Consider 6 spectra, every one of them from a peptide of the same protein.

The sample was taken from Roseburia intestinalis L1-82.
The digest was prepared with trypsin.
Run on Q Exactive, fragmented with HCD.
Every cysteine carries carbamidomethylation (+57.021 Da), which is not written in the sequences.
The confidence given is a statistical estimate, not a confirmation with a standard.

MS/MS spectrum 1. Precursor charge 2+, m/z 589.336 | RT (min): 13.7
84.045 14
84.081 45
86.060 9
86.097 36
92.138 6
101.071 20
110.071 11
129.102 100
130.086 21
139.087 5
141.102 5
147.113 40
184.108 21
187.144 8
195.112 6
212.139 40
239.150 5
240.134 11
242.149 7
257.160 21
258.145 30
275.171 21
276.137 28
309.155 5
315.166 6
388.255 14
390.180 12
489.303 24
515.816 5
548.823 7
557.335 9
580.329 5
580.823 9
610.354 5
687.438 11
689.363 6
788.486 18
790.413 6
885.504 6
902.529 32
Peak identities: 84.045: Q-NH3 immonium; 84.081: K-NH3 immonium; 86.097: L/I immonium; 101.071: Q immonium; 129.102: y1-H2O; 130.086: y1-NH3; 147.113: y1; 212.139: b2-CH4SO; 242.149: internal-LQ; 257.160: y2-H2O; 258.145: y2-NH3; 275.171: y2; 276.137: b2; 315.166: internal-NTV; 388.255: y3; 390.180: b3; 489.303: y4; 515.816: y9^2; 557.335: precursor-CH4SO^2; 580.329: precursor-H2O^2; 580.823: precursor-NH3^2; 687.438: y6; 689.363: b6; 788.486: y7; 790.413: b7; 885.504: y8-NH3; 902.529: y8
Shortlist:
1. M[+15.9949]KNTVVTLQK, high, 99%

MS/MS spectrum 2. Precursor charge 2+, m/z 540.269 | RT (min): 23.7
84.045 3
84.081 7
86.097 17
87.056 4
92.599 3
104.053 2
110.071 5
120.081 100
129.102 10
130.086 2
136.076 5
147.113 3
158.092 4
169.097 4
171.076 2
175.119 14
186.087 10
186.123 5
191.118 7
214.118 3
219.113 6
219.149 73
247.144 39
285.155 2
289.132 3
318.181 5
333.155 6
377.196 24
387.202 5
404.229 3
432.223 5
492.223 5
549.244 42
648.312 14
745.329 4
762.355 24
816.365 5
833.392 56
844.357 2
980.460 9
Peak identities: 87.056: N immonium; 104.053: M immonium; 120.081: F immonium; 158.092: y1-NH3; 175.119: y1; 186.087: internal-AN; 186.123: internal-NV-CO; 191.118: internal-FA-CO; 214.118: internal-NV; 219.113: internal-FA; 219.149: a2; 247.144: b2; 285.155: internal-ANV; 289.132: y2-NH3; 318.181: b3; 333.155: internal-FAN; 377.196: y3; 404.229: a4; 432.223: b4; 492.223: y4; 549.244: y5; 648.312: y6; 745.329: y7-NH3; 762.355: y7; 816.365: y8-NH3; 833.392: y8; 980.460: y9
Shortlist:
1. VFANVGDAMR, high, 99%

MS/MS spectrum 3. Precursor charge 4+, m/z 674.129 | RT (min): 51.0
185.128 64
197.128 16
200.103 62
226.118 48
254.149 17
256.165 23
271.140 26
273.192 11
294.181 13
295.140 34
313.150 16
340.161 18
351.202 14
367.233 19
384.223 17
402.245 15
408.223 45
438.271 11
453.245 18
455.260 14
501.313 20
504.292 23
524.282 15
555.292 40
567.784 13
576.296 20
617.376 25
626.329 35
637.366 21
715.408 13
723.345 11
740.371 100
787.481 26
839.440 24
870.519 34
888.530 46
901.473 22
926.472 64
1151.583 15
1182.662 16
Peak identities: 185.128: b2; 197.128: internal-PV; 200.103: internal-AQ; 226.118: internal-PQ; 256.165: b3; 271.140: internal-AQA; 294.181: y2; 295.140: internal-PQS-H2O; 313.150: internal-PQS; 351.202: y3; 367.233: internal-PVVA; 384.223: b4; 408.223: y4; 455.260: b5; 504.292: internal-PVVAH; 524.282: b6-H2O; 555.292: y5; 567.784: y11-NH3^2; 576.296: y11^2; 617.376: internal-PVVAHL; 626.329: y6; 637.366: b7-H2O; 723.345: y7-NH3; 740.371: y7; 839.440: y8; 926.472: y9; 1151.583: y11
Shortlist:
1. AIAQASIPVVAHLGLTPQSVNAFGGFK, high, 99%
Probable second peptide in the scan: LMGEFLINAQGEDVVAGVR, charge 3, m/z 673.35; its peaks: 402.245: y4; 501.313: y5; 715.408: y7; 901.473: y9

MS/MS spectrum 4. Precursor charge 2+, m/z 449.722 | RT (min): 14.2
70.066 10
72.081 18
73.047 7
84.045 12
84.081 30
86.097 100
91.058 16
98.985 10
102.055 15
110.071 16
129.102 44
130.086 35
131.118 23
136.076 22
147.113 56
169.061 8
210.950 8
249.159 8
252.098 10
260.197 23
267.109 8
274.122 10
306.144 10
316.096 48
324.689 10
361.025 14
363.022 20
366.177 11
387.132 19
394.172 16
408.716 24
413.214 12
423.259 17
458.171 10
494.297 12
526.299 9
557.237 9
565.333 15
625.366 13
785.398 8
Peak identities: 84.045: E-H2O immonium; 84.081: K-NH3 immonium; 86.097: L/I immonium; 102.055: a1; 129.102: y1-H2O; 130.086: y1-NH3; 136.076: Y immonium; 147.113: y1; 169.061: b2-H2O; 260.197: y2; 306.144: internal-AAY; 316.096: b3-H2O; 387.132: b4-H2O; 423.259: y3; 458.171: b5-H2O; 494.297: y4; 565.333: y5
Shortlist:
1. EGM[+15.9949]AAYIK, high, 99%

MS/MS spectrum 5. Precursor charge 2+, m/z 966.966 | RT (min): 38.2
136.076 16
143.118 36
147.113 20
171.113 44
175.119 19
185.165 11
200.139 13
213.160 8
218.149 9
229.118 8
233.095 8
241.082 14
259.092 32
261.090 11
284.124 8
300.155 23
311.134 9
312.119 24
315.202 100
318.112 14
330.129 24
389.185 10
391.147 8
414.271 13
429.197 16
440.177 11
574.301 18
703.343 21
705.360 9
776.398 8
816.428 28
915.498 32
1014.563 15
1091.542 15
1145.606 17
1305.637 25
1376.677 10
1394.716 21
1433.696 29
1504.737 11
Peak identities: 143.118: a2; 147.113: y1; 171.113: b2; 185.165: internal-VL-CO; 200.139: y2-H2O; 213.160: internal-VL; 218.149: y2; 229.118: internal-VE; 241.082: internal-EE-H2O; 259.092: internal-EE; 300.155: b3; 312.119: internal-EEA-H2O; 315.202: y3; 330.129: internal-EEA; 391.147: internal-CMV; 414.271: y4; 429.197: b4; 574.301: y5; 703.343: y6; 816.428: y7; 915.498: y8; 1014.563: y9; 1145.606: y10; 1305.637: y11; 1376.677: y12; 1433.696: y13; 1504.737: y14
Shortlist:
1. AVEEAGACMVVLECVPAK, high, 99%

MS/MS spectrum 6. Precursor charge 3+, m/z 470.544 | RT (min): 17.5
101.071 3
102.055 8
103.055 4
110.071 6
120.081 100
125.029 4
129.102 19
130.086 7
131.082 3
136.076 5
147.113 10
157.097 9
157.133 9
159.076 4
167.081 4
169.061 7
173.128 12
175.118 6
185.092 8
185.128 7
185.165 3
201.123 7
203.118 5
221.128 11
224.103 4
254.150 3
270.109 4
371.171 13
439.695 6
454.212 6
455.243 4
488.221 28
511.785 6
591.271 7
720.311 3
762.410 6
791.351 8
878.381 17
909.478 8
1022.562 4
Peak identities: 102.055: a1; 110.071: H immonium; 120.081: F immonium; 129.102: y1-H2O; 130.086: y1-NH3; 147.113: y1; 157.097: internal-PS-CO; 159.076: a2; 167.081: internal-PS-H2O; 169.061: b2-H2O; 185.092: internal-PS; 270.109: b3-H2O; 439.695: y7^2; 454.212: y3; 488.221: y8^2; 591.271: y4; 720.311: y5; 791.351: y6; 878.381: y7
Shortlist:
1. EGTFPSAEHCFK, high, 99%

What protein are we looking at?
3-methyl-2-oxobutanoate hydroxymethyltransferase (panB, C7GCJ1).

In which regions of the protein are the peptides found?
MKNTVVTLQK (3-12), AIAQASIPVVAHLGLTPQSVNAFGGFK (128-154), AVEEAGACMVVLECVPAK (172-189), VFANVGDAMR (235-244), EGMAAYIK (245-252), EGTFPSAEHCFK (256-267).

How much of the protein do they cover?
Covered residues: 85/277 (31%).